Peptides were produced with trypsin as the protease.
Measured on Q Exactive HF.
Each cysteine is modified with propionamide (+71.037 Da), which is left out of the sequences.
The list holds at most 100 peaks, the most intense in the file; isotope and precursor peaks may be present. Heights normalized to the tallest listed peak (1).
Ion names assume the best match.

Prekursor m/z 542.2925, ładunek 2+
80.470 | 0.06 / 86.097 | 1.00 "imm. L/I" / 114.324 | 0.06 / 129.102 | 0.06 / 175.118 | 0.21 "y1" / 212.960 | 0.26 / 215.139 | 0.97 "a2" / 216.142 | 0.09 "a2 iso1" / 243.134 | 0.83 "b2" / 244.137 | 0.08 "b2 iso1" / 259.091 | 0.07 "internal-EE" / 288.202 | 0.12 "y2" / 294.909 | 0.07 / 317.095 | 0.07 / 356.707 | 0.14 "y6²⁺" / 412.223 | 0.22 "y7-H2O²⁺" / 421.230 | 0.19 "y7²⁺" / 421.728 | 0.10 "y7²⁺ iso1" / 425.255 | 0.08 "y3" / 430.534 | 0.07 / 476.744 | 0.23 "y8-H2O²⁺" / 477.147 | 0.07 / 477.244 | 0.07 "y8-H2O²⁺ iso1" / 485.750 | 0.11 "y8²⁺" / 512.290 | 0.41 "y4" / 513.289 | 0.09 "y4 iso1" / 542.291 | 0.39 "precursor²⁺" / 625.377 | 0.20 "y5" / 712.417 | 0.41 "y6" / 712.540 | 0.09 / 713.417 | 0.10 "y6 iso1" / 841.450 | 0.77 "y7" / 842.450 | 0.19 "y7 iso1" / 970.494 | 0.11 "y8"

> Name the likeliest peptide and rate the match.
LEESISHLR, 99%